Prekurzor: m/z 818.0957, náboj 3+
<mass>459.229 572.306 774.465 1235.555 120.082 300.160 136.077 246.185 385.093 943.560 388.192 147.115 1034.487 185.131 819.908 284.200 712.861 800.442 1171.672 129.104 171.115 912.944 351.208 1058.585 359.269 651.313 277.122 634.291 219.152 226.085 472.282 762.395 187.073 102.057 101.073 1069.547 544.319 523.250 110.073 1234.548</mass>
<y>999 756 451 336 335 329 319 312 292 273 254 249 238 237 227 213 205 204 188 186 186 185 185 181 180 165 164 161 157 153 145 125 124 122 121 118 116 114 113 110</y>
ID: VFM[+15.9949]GAQPEEYIIDPDTELLKK (prob. 60%); else something unlisted (prob. 40%)
Marked peaks:
* 101.073 = imm(Q)
* 102.057 = imm(E)
* 120.082 = imm(F)
* 129.104 = y_1-H2O
* 136.077 = imm(Y)
* 147.115 = y_1
* 219.152 = a_2
* 472.282 = y_8²⁺
* 943.560 = y_8
* 1058.585 = y_9
* 1171.672 = y_10

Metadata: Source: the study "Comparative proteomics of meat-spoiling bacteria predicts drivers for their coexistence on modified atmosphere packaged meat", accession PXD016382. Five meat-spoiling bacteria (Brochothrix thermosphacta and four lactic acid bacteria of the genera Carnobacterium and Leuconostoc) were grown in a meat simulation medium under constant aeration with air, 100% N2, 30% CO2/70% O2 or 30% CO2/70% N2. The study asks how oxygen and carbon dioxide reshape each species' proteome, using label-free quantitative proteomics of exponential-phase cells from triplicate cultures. Conditions of this sample: material: bacterial cells; medium: meat simulation medium; time: exponential growth phase. For digestion, trypsin was used. Mass spectrometer Q Exactive HF-X, fragmentation HCD.